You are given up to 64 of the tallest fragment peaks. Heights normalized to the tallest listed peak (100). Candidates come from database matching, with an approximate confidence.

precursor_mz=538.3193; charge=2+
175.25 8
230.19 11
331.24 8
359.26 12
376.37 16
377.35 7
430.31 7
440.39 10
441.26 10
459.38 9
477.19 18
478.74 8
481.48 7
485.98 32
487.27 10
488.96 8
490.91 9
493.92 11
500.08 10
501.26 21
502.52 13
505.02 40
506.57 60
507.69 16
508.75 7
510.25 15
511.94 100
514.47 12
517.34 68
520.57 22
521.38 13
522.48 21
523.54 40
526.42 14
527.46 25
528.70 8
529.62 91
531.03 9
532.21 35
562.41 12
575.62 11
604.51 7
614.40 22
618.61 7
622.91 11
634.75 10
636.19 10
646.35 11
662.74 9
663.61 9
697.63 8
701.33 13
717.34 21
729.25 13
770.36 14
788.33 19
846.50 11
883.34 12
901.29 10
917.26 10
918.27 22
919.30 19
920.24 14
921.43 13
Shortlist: {"[+229.1629]-EAAISSLR": "99%"}
Modifications: a TMT 6/10/11-plex tag on the N-terminus
Precursor mass error: +0.4 ppm
Intensity explained: 22%
Organism: Homo sapiens
Assignments: y1 +R = 175.25, y6 = 646.35, y7 +A = 717.34, b1 +[+229.1629]-E = 359.26, b2 +A = 430.31, b3 +A = 501.26, b4 +I = 614.40, b5 +S = 701.33, b6 +S = 788.33, b7 +L = 901.29, b6-H2O = 770.36, a1 = 331.24, precursor-H2O++ = 529.62

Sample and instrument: Species of origin: Homo sapiens. Experimental condition: run type: fraction series; material: hiPSC-derived pancreatic endocrine cells and adult pancreatic islets (mixed in TMT pool); extract: basic pH reversed-phase peptide fraction. Proteins were cut into peptides with trypsin. The instrument in this experiment was Orbitrap Fusion; ions were fragmented by CID. Fragment masses are of low resolution, good to about 0.5 m/z.